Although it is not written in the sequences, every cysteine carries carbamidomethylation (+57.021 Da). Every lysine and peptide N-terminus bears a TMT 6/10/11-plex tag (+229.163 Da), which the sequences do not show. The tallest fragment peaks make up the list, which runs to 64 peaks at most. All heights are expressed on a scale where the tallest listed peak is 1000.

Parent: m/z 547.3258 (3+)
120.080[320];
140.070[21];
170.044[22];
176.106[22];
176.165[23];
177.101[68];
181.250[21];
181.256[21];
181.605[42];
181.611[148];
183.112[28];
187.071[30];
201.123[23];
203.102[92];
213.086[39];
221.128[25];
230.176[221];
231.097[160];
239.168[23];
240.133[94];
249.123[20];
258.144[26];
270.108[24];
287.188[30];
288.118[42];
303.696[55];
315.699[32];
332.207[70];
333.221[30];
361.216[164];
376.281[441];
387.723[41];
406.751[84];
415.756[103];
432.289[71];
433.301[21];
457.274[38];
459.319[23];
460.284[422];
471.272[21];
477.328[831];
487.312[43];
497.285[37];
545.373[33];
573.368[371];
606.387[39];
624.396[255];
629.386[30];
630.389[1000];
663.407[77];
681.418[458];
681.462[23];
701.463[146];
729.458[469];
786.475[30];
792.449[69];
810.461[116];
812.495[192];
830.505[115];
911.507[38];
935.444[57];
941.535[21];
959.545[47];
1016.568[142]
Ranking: {"MVIGVTEGFTK": "secure"}
Modifications: only the fixed ones
Elemental formula: C69[13C]8H128N14[15N]2O20S
Calculated mass: 1638.9421 Da
Cleavages seen: 10 of 10
Organism: Escherichia coli
Neutral mass: 1638.956 Da
Stretches of unproven order: none
Labelled peaks: 120.080 (imm(F)); 187.071 (internal-EG); 239.168 (y2++); 303.696 (y3-H2O++); 332.207 (y4-H2O++); 333.221 (a1); 361.216 (b1); 376.281 (y1); 432.289 (a2); 459.319 (y2-H2O); 460.284 (b2); 477.328 (y2); 497.285 (y7-NH3++); 545.373 (a3); 573.368 (b3); 606.387 (y3-H2O); 624.396 (y3); 630.389 (b4); 663.407 (y4-H2O); 681.418 (y4); 701.463 (a5); 729.458 (b5); 792.449 (y5-H2O); 810.461 (y5); 812.495 (b6-H2O); 830.505 (b6); 911.507 (y6); 941.535 (b7-H2O); 959.545 (b7); 1016.568 (b8)

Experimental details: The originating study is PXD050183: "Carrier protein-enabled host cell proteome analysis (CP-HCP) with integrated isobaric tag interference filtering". organism=Escherichia coli. The sample: strain: DH5-alpha; material: cell lysate digest; medium: LB broth. The protease used was trypsin. Measured on Orbitrap Fusion (HCD).